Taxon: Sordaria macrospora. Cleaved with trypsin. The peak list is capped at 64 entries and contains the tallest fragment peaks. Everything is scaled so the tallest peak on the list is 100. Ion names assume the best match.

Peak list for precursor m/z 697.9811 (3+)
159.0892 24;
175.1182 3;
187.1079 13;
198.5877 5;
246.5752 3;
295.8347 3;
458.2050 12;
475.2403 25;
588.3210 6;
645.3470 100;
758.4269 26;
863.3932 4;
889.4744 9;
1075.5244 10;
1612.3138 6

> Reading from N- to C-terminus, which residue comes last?
R, that is, arginine.

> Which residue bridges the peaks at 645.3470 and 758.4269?
Here the gap is 113.0799, a match for leucine or isoleucine (L/I) with its residue mass of 113.0841.

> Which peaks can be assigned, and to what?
{"W immonium": 159.0892, "y(1)": 175.1182, "a(2)": 187.1079, "b(4)": 458.2050, "y(3)": 475.2403, "y(4)": 588.3210, "y(5)": 645.3470, "y(6)": 758.4269, "y(7)": 889.4744, "y(9)": 1075.5244}

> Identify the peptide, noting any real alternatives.
DVWGWDEEGEMIGIWNR
Conf.: high
Alternative assignments: -